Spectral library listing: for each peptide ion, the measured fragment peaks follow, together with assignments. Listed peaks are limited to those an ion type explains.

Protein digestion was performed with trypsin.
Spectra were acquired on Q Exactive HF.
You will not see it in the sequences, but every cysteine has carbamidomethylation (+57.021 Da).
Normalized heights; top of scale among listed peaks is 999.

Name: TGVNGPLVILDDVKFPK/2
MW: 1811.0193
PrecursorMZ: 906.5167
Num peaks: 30
120.081 387 Imm-F
129.102 437 y(1)-H2O
147.113 251 y(1)
159.076 269 b(2)
183.149 172 internal PL-CO
211.144 110 internal PL
214.118 155 internal VN
226.156 117 y(2)-H2O
244.166 884 y(2)
258.145 368 b(3)
310.213 133 internal PLV
372.189 114 b(4)
391.235 419 y(3)
411.197 118 b(5)-H2O
412.187 184 b(5)-NH3
429.207 194 b(5)
443.211 107 internal LDDV
519.329 188 y(4)
618.394 158 y(5)
622.326 165 b(7)-NH3
639.348 99 b(7)
692.428 110 y(12) 2+
733.424 249 y(6)
777.939 125 y(14) 2+
848.449 351 y(7)
961.535 492 y(8)
1074.617 999 y(9)
1173.687 386 y(10)
1383.813 307 y(12)
1440.851 316 y(13)
Conf.: near certain, 99%